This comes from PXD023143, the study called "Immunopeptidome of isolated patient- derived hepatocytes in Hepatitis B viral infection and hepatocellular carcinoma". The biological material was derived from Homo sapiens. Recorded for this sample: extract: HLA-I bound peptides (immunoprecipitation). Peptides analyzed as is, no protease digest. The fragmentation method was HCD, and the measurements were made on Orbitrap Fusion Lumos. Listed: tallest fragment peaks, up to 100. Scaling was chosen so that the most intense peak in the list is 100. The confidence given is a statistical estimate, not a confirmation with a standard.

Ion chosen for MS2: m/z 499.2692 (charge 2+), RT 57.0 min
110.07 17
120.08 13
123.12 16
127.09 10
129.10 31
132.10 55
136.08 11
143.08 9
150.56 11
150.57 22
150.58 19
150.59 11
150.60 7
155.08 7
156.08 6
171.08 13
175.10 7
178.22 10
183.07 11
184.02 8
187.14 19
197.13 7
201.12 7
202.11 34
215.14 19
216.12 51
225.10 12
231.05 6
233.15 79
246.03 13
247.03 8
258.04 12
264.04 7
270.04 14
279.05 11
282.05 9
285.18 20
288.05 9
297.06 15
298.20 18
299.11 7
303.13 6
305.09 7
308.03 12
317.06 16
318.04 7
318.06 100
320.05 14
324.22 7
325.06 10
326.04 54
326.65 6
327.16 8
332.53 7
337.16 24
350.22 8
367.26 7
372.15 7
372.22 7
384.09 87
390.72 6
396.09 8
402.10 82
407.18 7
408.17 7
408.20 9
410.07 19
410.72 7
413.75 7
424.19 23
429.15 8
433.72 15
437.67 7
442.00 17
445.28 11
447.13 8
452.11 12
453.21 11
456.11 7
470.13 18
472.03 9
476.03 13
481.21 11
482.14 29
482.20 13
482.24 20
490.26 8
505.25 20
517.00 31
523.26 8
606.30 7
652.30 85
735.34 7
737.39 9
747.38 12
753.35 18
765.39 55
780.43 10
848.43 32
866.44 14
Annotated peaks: 132.10: y1 +L | 233.15: y2 +T | 337.16: b3 +AQH | 424.19: b4 +S | 523.26: b5 +V | 652.30: b6 +E | 326.65: b6²⁺ | 765.39: b7 +L | 866.44: b8 +T | 433.72: b8²⁺ | 215.14: y2-H2O | 780.43: y7-H2O | 390.72: y7-H2O²⁺ | 505.25: b5-H2O | 747.38: b7-H2O | 848.43: b8-H2O | 737.39: a7 | 490.26: precursor-H2O²⁺ | 453.21: internal-HSVE | 110.07: imm. H
Proposed peptide: AQHSVELTL
Chance of being right: 99%
Molecular formula: C43H72N12O15; Calculated monoisotopic mass: 996.5240 Da; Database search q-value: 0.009; Source protein: Exocyst complex component 1 (EXOC1, Q9NV70); Position in protein: 367-375; Protein's organism: Homo sapiens; Residues whose order the peaks leave open: A1-H3